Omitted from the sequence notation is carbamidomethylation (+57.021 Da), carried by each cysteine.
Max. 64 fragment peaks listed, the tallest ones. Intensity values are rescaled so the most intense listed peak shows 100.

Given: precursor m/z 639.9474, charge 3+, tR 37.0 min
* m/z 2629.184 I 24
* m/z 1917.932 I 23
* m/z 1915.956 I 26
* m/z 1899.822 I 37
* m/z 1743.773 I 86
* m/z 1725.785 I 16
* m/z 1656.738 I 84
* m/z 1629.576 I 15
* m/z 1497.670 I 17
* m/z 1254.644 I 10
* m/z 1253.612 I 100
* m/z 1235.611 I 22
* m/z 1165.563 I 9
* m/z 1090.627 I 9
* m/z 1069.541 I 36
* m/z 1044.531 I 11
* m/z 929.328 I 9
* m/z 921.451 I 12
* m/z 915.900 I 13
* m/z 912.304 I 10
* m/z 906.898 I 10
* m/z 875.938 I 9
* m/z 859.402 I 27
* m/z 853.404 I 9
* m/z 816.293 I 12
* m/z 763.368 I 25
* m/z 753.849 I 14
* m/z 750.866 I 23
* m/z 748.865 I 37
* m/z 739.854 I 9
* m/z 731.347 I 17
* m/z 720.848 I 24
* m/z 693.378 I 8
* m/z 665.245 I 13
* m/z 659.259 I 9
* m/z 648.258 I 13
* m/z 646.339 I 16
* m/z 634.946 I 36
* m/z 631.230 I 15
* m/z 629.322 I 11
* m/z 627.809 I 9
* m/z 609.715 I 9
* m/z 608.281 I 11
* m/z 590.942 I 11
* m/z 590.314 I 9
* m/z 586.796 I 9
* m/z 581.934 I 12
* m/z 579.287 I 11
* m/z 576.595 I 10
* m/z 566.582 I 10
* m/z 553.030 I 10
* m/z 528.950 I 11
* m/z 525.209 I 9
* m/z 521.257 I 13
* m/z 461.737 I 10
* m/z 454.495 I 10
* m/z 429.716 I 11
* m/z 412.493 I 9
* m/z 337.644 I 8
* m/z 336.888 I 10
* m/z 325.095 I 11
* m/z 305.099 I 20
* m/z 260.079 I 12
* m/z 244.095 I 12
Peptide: SSSCGWPSFFEQENKK 99%
Molecular formula: C84H120N22O28S | Monoisotopic mass: 1916.8363 Da | Mass error: -8.3 ppm | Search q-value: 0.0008 | Neutral mass: 1916.820 Da | Residues whose order the peaks leave open: G5-W6, P7-S8, F10-E11, Q12-K16
Marked peaks: 646.339: y5, 461.737: y7(2+), 1069.541: y8, 1253.612: y10, 748.865: y12(2+), 1656.738: y13, 1743.773: y14, 915.900: y15(2+), 665.245: b6, 629.322: y5-17, 1235.611: y10-18, 739.854: y12-18(2+), 1725.785: y14-18, 906.898: y15-18(2+), 244.095: b3-18

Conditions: Sample origin: Flavobacterium johnsoniae. The peptides come from proteins digested with trypsin. Acquired on timsTOF Pro.